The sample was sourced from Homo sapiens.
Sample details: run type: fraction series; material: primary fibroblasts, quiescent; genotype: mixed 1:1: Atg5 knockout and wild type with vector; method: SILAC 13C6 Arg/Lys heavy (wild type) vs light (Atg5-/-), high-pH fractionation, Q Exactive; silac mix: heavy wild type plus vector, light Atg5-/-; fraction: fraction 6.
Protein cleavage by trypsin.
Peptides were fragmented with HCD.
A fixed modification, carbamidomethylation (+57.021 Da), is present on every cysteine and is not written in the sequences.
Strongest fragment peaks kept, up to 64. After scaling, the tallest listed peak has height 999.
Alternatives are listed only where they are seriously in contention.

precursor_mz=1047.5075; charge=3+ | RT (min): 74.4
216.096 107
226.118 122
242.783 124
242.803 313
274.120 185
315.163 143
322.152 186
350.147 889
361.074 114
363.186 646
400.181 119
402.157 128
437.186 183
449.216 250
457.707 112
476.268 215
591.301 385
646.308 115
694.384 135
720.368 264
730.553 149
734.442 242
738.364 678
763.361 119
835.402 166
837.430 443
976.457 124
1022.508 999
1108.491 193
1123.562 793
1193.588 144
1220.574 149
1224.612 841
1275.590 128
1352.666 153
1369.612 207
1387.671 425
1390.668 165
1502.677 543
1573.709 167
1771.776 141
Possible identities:
1) YWVNTLSSSSLLTNADYTTGQVFDLSEK as its M+1 isotope (confidence 45%)
2) YWVN(deam)TLSSSSLLTNADYTTGQVFDLSEK (confidence 40%)
Protein: COP9 signalosome complex subunit 5 (COPS5, Q92905); Residues: 245-272; Protein's organism: Homo sapiens; Precursor neutral mass: 3139.501 Da (M+1 peak)
Peak identities for the leading candidate: 216.096 -> internal NT, 315.163 -> internal VNT, 322.152 -> a2, 350.147 -> b2, 363.186 -> y3, 402.157 -> internal TNAD, 449.216 -> b3, 476.268 -> y4, 591.301 -> y5, 738.364 -> y6, 837.430 -> y7, 1022.508 -> y9, 1108.491 -> b10-NH3, 1123.562 -> y10, 1220.574 -> b11-H2O, 1224.612 -> y11, 1387.671 -> y12, 1502.677 -> y13, 1573.709 -> y14, 1771.776 -> y16-NH3